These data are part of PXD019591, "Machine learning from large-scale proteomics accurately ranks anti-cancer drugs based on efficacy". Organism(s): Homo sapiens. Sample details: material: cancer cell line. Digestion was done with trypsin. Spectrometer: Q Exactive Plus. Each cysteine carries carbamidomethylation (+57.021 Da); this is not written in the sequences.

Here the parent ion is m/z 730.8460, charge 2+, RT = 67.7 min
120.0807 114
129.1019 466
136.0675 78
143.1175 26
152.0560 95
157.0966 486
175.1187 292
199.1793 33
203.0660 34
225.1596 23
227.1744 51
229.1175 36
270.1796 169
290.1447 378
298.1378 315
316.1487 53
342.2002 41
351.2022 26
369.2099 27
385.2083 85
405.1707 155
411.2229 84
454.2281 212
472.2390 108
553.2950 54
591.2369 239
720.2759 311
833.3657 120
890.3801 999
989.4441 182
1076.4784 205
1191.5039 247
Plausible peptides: {"(+43.01)-ILDSVGIEADDDR": "fairly high"}
PTMs: carbamylation on the N-terminus; Elemental formula: C59H97N17O26; Calculated monoisotopic mass: 1459.6791 Da; Matched intensity: 90%; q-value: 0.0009; Protein match: Large ribosomal subunit protein P2 (RPLP2, P05387); Residues: 26-38; Protein's organism: Homo sapiens
Annotation:
mz,ion
890.3801,y8
157.0966,b1
129.1019,a1
290.1447,y2
298.1378,internal LDS-18
720.2759,y6
175.1187,y1
1191.5039,y11
591.2369,y5
454.2281,b4-18
1076.4784,y10
989.4441,y9
270.1796,b2
405.1707,y3
833.3657,y7
472.2390,b4
385.2083,b3
553.2950,b5-18
316.1487,internal LDS
229.1175,internal LD
203.0660,internal DS